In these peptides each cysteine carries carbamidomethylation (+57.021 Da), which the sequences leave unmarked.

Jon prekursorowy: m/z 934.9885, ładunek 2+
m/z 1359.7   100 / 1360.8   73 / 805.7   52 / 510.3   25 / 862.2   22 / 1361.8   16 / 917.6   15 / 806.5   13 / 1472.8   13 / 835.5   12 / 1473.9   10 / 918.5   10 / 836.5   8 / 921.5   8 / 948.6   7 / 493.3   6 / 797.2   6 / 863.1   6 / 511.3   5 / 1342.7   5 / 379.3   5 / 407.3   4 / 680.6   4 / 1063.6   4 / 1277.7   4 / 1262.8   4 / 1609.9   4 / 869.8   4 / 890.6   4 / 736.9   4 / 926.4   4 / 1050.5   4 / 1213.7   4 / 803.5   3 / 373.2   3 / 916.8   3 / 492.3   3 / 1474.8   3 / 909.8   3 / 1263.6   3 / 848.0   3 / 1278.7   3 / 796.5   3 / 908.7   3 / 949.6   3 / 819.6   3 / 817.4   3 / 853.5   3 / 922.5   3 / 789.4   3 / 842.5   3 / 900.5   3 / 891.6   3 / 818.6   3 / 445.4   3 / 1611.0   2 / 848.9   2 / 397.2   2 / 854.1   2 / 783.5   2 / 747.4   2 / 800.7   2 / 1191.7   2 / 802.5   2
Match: MKHLPAQDEQVFNAIK
Posterior probability: 99%
Lower-ranked matches: nothing close
Modifications: none; Molecular formula: C83H133N23O24S; Theoretical neutral mass: 1867.9615 Da; Precursor mass error: +0.5 ppm; Cleavages seen: 10 of 15; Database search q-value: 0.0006; Measured neutral mass: 1867.962 Da; Order not shown by the fragments: M1-H3, Q10-V11, N13-I15
Peak assignments:
- 379.3: b3-H2O
- 397.2: b3
- 445.4: y4
- 492.3: b4-H2O
- 493.3: b4-NH3
- 510.3: b4
- 511.3: b4 13C
- 736.9: y13++
- 789.4: b7-NH3
- 802.5: y7-NH3
- 805.7: y14++ or b14++
- 806.5: b7
- 819.6: y7
- 862.2: b15++
- 921.5: b8
- 922.5: b8 13C
- 948.6: y8
- 949.6: y8 13C
- 1050.5: b9
- 1063.6: y9
- 1191.7: y10
- 1262.8: y11
- 1263.6: y11 13C
- 1277.7: b11
- 1278.7: b11 13C
- 1342.7: y12-NH3
- 1359.7: y12
- 1360.8: y12 13C
- 1472.8: y13
- 1473.9: y13 13C

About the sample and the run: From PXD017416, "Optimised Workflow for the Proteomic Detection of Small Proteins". Sample species: Bacillus subtilis subsp. subtilis str. 168. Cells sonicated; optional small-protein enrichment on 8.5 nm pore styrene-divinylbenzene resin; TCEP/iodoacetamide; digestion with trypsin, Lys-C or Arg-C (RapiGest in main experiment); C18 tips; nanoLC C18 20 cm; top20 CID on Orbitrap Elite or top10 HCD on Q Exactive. Experimental condition: strain: 168 trp+; material: cells (intracellular proteins); extract: Lys-C digest; method: LTQ Orbitrap Elite, CID. Cleaved with trypsin. Fragmented using CID. Fragment tolerance: 0.5 m/z.